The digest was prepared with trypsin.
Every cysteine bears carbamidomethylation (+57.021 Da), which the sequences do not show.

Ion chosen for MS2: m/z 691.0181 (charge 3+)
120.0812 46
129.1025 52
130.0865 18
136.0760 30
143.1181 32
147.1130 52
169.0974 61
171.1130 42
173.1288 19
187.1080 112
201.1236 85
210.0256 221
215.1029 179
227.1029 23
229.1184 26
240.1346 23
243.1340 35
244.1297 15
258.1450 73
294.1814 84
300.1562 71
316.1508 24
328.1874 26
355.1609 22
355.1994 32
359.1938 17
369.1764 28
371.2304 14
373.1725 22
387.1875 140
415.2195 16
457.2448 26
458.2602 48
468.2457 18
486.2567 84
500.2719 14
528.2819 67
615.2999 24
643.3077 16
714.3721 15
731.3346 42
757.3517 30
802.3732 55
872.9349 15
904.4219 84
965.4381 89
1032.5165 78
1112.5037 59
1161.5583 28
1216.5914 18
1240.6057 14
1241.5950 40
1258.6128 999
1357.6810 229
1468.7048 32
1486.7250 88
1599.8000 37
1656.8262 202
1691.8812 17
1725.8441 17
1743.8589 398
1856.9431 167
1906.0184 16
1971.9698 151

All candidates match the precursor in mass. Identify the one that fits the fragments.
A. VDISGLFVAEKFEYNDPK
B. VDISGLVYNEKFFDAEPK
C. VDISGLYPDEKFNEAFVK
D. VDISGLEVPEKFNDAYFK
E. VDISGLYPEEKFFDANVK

(D)

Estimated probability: 99%
Identified fragments: {"1258.6128": "y10", "1743.8589": "y15", "1357.6810": "y11", "1656.8262": "y14", "215.1029": "b2", "1856.9431": "y16", "1971.9698": "y17", "387.1875": "SGLE internal", "187.1080": "a2", "1486.7250": "y12", "201.1236": "IS internal", "294.1814": "y2", "904.4219": "y7", "1032.5165": "y8", "258.1450": "EK internal", "300.1562": "GLE internal", "528.2819": "y4", "147.1130": "y1", "129.1025": "y1-H2O", "120.0812": "immonium F", "731.3346": "PEKFND internal", "171.1130": "GL internal", "1241.5950": "y10-NH3", "1599.8000": "y13", "243.1340": "LE internal", "143.1181": "GL-CO internal", "1468.7048": "y12-H2O", "355.1994": "PEK internal", "136.0760": "immonium Y", "757.3517": "y6", "1161.5583": "y9", "229.1184": "DI internal", "328.1874": "b3", "457.2448": "y3", "316.1508": "DIS internal", "240.1346": "EK-H2O internal", "227.1029": "PE internal", "373.1725": "DISG internal", "173.1288": "IS-CO internal", "130.0865": "y1-NH3", "1725.8441": "y15-H2O", "643.3077": "y5", "415.2195": "b4", "714.3721": "b7", "1240.6057": "y10-H2O", "371.2304": "ISGL internal"}